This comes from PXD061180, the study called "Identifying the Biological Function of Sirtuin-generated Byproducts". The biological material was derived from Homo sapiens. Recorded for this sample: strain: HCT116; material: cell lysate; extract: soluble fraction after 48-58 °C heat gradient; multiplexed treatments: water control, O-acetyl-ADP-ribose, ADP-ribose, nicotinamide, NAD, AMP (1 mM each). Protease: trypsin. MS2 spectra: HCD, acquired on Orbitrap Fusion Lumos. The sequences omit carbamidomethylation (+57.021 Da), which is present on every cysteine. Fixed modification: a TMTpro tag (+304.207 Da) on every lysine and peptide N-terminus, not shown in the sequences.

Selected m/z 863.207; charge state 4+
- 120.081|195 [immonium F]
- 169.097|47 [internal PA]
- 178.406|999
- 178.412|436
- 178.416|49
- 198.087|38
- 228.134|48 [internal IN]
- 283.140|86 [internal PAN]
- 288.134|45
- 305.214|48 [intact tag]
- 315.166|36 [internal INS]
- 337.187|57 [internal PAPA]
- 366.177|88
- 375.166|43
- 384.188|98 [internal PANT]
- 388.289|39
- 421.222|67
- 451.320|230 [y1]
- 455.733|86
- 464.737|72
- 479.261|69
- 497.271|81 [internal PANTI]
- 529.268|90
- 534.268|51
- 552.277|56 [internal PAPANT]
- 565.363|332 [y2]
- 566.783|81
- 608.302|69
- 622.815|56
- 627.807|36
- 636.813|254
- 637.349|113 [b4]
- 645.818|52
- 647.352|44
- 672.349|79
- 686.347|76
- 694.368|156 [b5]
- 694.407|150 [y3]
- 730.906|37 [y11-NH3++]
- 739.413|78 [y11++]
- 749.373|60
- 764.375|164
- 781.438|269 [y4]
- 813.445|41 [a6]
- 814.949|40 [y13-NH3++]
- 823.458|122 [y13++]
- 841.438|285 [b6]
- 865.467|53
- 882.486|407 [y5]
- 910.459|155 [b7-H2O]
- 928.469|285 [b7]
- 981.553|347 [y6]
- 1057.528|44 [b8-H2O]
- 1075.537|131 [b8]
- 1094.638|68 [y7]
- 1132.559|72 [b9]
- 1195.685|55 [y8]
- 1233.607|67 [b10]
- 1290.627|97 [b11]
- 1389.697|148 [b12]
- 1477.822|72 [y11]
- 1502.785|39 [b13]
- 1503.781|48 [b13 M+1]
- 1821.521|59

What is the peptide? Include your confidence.
SSSAGFSFGTGVINSTPAPANTIVTSENK
Confidence: 0.99

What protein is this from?
Nuclear pore complex protein Nup153 (NUP153, P49790), residues 1017 to 1045.